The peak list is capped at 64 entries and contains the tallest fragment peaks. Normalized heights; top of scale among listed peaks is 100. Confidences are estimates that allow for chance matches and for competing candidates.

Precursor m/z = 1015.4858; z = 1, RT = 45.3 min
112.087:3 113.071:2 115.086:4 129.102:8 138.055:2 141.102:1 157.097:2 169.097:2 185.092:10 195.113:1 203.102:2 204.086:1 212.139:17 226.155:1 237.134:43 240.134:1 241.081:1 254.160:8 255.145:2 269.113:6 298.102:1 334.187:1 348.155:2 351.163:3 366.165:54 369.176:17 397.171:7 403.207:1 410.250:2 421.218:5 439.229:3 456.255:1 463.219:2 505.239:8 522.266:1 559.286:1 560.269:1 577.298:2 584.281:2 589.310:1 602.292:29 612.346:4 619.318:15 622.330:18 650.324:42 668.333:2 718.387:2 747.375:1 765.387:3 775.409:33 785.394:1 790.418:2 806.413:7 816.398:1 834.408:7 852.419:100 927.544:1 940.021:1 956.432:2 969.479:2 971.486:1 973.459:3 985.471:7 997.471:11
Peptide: (-17.03)-QEGVPRPSY - high
Formula: C45H66N12O15
Intensity explained: 56%
Cleavages seen: 7 of 8
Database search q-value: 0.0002
Protein match: Kinesin-like protein KIF20B (KIF20B, Q96Q89)
Residues: 7-15
Measured neutral mass: 1014.479 Da
Order not fixed by the main ion series: Q1-E2
What each peak is: y2 +SY at 269.113, y3 +P at 366.165, y4 +R at 522.266, y5 +P at 619.318, y6 +V at 718.387, y7 +G at 775.409, b2 +(-17.03)-QE at 241.081, b3 +G at 298.102, b4 +V at 397.171, b6 +PR at 650.324, b7 +P at 747.375, b8 +S at 834.408, y3-H2O at 348.155, y4-NH3 at 505.239, y5-NH3 at 602.292, b8-H2O at 816.398, a4 at 369.176, a6 at 622.330, a8 at 806.413, precursor-H2O at 997.471, int. GV-CO at 129.102, int. GV at 157.097, int. PS at 185.092, int. PR at 254.160, int. GVPR at 410.250, R-NH3 immonium at 112.087

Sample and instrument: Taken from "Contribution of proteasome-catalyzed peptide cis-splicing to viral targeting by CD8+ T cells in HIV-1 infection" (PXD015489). Sample: Homo sapiens. Conditions of this sample: strain: C8166; material: T cell line cells; treatment: uninfected; extract: HLA class I-bound peptides (W6/32 immunoprecipitation). Digestion enzyme: none used. The experiment used Orbitrap Fusion Lumos as its mass spectrometer.